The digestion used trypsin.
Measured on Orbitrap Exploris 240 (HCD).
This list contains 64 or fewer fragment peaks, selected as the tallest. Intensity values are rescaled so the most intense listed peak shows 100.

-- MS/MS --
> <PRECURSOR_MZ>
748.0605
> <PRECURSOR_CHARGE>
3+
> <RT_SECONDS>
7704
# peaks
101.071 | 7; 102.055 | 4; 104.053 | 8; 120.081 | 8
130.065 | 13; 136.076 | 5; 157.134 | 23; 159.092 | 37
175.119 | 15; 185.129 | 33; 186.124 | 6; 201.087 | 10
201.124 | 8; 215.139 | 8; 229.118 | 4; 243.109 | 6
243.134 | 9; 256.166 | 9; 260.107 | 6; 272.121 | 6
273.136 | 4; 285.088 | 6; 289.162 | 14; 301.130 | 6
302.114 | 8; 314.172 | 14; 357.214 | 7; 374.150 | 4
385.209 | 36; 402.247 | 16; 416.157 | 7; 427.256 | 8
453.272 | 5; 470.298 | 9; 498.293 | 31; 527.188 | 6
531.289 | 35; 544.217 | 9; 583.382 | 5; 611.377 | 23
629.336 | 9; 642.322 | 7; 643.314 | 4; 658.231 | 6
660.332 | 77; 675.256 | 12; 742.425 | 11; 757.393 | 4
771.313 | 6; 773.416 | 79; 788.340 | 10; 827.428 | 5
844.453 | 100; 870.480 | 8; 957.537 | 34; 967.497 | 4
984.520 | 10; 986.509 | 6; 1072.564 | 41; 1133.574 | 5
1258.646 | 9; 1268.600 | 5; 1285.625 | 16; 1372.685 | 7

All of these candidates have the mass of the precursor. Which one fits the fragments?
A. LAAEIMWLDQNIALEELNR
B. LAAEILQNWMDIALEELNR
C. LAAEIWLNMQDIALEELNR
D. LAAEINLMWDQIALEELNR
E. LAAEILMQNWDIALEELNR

Candidate E.

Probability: 99%
Peak annotations: 175.119 y_1+, 289.162 y_2+, 402.247 y_3+, 531.289 y_4+, 660.332 y_5+, 773.416 y_6+, 844.453 y_7+, 957.537 y_8+, 1072.564 y_9+, 1258.646 y_10+, 1372.685 y_11+, 185.129 b_2+, 256.166 b_3+, 385.209 b_4+, 498.293 b_5+, 611.377 b_6+, 742.425 b_7+, 870.480 b_8+, 984.520 b_9+, 1285.625 b_11+, 642.322 y_5-H2O+, 827.428 y_7-NH3+, 967.497 b_9-NH3+, 1268.600 b_11-NH3+, 157.134 a_2+, 357.214 a_4+, 470.298 a_5+, 583.382 a_6+, 201.087 int AE, 201.124 int DI-CO, 215.139 int EI-CO, 229.118 int DI, 243.109 int QN, 243.134 int EI, 260.107 int MQ, 273.136 int NW-CO, 301.130 int NW, 302.114 int WD, 314.172 int AEI, 374.150 int MQN, 416.157 int NWD, 427.256 int AEIL, 544.217 int QNWD, 101.071 imm(Q), 102.055 imm(E), 104.053 imm(M), 159.092 imm(W)